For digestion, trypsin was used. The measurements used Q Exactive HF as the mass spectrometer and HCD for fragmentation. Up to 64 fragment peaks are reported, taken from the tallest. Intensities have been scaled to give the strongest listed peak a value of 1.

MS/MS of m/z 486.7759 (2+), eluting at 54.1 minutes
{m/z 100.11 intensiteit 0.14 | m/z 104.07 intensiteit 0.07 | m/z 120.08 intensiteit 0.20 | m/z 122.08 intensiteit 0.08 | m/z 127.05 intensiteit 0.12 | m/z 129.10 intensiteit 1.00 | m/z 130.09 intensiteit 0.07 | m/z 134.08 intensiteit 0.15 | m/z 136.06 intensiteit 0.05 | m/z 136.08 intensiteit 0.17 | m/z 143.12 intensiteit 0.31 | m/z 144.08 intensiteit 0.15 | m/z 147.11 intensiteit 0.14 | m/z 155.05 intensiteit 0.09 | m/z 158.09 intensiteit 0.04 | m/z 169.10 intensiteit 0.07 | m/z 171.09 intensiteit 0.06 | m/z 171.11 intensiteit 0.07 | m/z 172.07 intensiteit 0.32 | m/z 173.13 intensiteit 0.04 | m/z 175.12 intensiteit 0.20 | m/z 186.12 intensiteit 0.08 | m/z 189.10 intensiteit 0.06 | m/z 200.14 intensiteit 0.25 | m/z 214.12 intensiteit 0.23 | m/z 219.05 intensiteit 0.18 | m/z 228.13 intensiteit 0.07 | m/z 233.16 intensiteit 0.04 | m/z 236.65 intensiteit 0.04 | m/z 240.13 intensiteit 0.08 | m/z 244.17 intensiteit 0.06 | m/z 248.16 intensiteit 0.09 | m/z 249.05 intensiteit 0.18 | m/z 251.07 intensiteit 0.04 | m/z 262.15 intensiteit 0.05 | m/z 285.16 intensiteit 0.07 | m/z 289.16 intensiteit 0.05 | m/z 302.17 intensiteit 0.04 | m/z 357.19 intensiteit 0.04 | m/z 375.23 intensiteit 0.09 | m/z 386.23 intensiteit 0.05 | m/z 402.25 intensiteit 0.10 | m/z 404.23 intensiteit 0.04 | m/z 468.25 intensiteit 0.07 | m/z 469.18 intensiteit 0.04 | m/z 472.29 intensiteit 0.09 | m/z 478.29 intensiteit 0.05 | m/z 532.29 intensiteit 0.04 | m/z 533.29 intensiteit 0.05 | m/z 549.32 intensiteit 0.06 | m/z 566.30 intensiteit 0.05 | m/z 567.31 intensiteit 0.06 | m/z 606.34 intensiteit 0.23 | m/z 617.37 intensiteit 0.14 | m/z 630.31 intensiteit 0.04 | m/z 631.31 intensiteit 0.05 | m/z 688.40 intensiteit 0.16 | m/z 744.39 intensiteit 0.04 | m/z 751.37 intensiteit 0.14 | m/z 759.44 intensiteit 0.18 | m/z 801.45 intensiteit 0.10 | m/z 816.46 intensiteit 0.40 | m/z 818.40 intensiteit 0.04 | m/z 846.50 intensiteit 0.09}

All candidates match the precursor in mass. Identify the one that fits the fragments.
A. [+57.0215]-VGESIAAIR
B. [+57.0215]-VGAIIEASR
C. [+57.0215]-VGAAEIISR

[+57.0215]-VGAAEIISR (C). b and y ions matched in the spectrum: 4 for A, 7 for B and 9 for C.

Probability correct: 0.85
Assigned peaks: 129.10 [a1]; 158.09 [y1-NH3]; 175.12 [y1]; 186.12 [a2]; 214.12 [b2]; 262.15 [y2]; 285.16 [b3]; 375.23 [y3]; 617.37 [y5]; 688.40 [y6]; 759.44 [y7]; 816.46 [y8]